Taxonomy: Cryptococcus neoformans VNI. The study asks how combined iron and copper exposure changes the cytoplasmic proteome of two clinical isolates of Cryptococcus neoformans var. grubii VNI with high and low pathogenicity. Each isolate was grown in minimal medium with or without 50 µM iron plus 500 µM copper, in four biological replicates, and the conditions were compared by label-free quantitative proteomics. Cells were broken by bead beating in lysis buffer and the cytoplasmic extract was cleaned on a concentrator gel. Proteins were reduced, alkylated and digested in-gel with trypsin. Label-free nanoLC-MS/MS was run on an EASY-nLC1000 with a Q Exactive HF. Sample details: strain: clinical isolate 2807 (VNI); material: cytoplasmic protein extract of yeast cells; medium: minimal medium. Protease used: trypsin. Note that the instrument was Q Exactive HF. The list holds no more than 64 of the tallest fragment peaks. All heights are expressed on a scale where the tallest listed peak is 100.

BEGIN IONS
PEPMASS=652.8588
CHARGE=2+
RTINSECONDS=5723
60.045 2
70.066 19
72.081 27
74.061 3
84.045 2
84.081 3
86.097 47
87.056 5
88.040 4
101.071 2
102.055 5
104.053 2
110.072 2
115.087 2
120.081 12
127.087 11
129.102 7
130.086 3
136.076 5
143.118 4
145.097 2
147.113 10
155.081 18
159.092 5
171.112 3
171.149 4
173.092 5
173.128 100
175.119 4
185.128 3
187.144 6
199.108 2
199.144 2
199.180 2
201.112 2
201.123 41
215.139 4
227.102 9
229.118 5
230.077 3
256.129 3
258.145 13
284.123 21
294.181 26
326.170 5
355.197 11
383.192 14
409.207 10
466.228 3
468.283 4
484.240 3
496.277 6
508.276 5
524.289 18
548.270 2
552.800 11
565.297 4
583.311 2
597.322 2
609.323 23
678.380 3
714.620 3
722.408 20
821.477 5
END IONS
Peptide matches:
#1 SLGPEVITVDFK, probability 99%
Mods: none; Calculated mass: 1303.7024 Da; Matched intensity: 88%; Protein's organism: Cryptococcus neoformans; Residues whose order the peaks leave open: S1-L2
Explained peaks: 60.045 = a1 | 70.066 = immonium P | 72.081 = immonium V | 74.061 = immonium T | 84.045 = immonium E-H2O | 84.081 = immonium K-NH3 | 86.097 = immonium L/I | 88.040 = immonium D | 102.055 = immonium E | 120.081 = immonium F | 127.087 = internal GP-CO | 129.102 = y1-H2O | 130.086 = y1-NH3 | 143.118 = internal LG-CO | 147.113 = y1 | 155.081 = internal GP | 171.112 = internal LG | 173.128 = a2 | 187.144 = internal IT-CO | 199.108 = internal PE-CO | 201.123 = b2 | 215.139 = internal IT | 227.102 = internal PE | 229.118 = internal EV | 258.145 = b3 | 284.123 = internal GPE | 294.181 = y2 | 326.170 = internal PEV | 355.197 = b4 | 383.192 = internal GPEV | 409.207 = y3 | 466.228 = b5-H2O | 484.240 = b5 | 508.276 = y4 | 524.289 = y9^2+ | 552.800 = y10^2+ | 565.297 = b6-H2O | 583.311 = b6 | 609.323 = y5 | 678.380 = b7-H2O | 722.408 = y6 | 821.477 = y7